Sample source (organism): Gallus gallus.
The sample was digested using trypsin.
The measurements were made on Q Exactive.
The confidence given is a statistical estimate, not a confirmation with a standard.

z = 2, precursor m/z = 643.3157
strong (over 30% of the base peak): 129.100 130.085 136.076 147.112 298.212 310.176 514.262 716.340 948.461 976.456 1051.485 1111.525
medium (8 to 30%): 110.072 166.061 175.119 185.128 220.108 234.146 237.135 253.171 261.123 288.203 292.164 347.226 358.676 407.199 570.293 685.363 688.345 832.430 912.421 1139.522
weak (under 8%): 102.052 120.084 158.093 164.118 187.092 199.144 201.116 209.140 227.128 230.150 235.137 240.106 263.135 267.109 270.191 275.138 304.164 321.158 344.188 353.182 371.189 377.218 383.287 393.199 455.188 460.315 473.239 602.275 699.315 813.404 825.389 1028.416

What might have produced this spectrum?
LREDMAPYYK - near certain

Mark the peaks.
130.085 → y1-NH3
136.076 → immonium Y
147.112 → y1
261.123 → internal-PY
270.191 → b2
292.164 → y2-H2O
310.176 → y2
358.676 → b6^2
407.199 → b7^2
473.239 → y3
514.262 → b4
570.293 → y4
688.345 → a6
699.315 → b6-NH3
716.340 → b6
948.461 → a8
976.456 → b8
1111.525 → a9
1139.522 → b9

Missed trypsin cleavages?
1 found, after R2.

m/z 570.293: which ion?
m/z 570.293 = y4; the last 4 residues (PYYK), charge 1+.

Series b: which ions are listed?
b2, b4, b6, b7, b8 and b9.

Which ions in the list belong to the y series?
y1, y2, y3 and y4.